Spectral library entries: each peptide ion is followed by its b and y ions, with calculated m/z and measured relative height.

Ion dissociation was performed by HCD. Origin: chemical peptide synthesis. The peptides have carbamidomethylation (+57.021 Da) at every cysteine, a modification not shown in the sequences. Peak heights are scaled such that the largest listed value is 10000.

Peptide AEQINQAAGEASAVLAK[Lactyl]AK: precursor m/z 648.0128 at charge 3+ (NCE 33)
147.113; 2449 [y1]
201.087; 2607 [b2]
218.150; 2742 [y2]
301.697; 284 [y5 2+]
329.146; 5811 [b3]
351.231; 240 [y6 2+]
418.266; 4475 [y3]
442.230; 1877 [b4]
489.303; 8105 [y4]
556.273; 885 [b5]
602.387; 10000 [y5]
684.331; 2346 [b6]
701.456; 7100 [y6]
755.368; 1979 [b7]
772.493; 4333 [y7]
826.405; 1387 [b8]
859.525; 5718 [y8]
883.427; 1096 [b9]
930.562; 2603 [y9]
1012.469; 1135 [b10]
1059.604; 492 [y10]
1083.506; 341 [b11]
1116.626; 1990 [y11]
1170.539; 146 [b12]
1187.663; 1039 [y12]
1241.576; 246 [b13]
1258.700; 580 [y13]
1340.644; 167 [b14]

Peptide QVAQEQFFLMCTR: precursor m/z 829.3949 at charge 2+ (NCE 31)
175.119; 10000 [y1]
228.134; 9106 [b2]
276.167; 3208 [y2]
299.171; 6558 [b3]
414.199; 178 [y6 2+]
427.230; 1317 [b4]
436.197; 6382 [y3]
556.273; 643 [b5]
567.238; 9087 [y4]
616.284; 353 [y9 2+]
680.313; 5171 [y10 2+]
680.322; 5171 [y5]
684.331; 941 [b6]
827.390; 7759 [y6]
831.400; 119 [b7]
974.459; 7280 [y7]
1091.552; 168 [b9]
1102.517; 6362 [y8]
1222.593; 86 [b10]
1231.560; 4751 [y9]
1359.618; 3545 [y10]
1382.623; 115 [b11]
1430.656; 7134 [y11]
1529.724; 329 [y12]

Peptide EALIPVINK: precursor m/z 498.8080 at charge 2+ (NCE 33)
147.113; 1536 [y1]
201.087; 394 [b2]
261.156; 5303 [y2]
314.171; 729 [b3]
374.240; 2302 [y3]
623.376; 10000 [b6]
736.460; 2430 [b7]

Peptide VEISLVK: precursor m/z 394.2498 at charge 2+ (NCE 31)
147.113; 2847 [y1]
229.118; 1129 [b2]
246.181; 2179 [y2]
280.194; 210 [y5 2+]
342.202; 657 [b3]
359.265; 1472 [y3]
429.234; 1991 [b4]
542.318; 310 [b5]
559.381; 10000 [y5]
641.387; 49 [b6]
688.424; 23 [y6]

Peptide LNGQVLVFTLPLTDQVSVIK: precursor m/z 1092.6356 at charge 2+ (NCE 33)
147.113; 352 [y1]
228.134; 1794 [b2]
260.197; 580 [y2]
285.156; 2988 [b3]
359.265; 197 [y3]
413.214; 1646 [b4]
446.297; 1729 [y4]
512.283; 2106 [b5]
545.366; 839 [y5]
625.367; 992 [b6]
673.424; 1796 [y6]
724.435; 408 [b7]
788.451; 803 [y7]
871.504; 175 [b8]
889.499; 1198 [y8]
972.551; 164 [b9]
1002.583; 285 [y9]
1099.636; 10000 [y10]
1212.720; 2228 [y11]
1295.772; 166 [b12]
1313.767; 3081 [y12]
1460.836; 5312 [y13]
1559.904; 2338 [y14]
1672.988; 1718 [y15]
1772.057; 526 [y16]

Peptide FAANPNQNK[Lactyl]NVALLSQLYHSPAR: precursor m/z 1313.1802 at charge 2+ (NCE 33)
175.119; 1738 [y1]
219.113; 1600 [b2]
290.150; 1077 [b3]
343.209; 3831 [y3]
404.193; 1305 [b4]
430.241; 4727 [y4]
501.246; 548 [b5]
567.300; 4043 [y5]
615.289; 459 [b6]
730.363; 3550 [y6]
743.347; 568 [b7]
843.447; 1947 [y7]
857.390; 665 [b8]
971.506; 1680 [y8]
1057.506; 410 [b9]
1058.538; 7080 [y9]
1063.061; 445 [y18 2+]
1111.587; 4624 [y19 2+]
1168.609; 360 [y20 2+]
1171.622; 5420 [y10]
1204.127; 406 [y21 2+]
1284.706; 5269 [y11]
1355.743; 10000 [y12]
1454.811; 3145 [y13]
1568.854; 4192 [y14]
1768.970; 1969 [y15]
1883.013; 2124 [y16]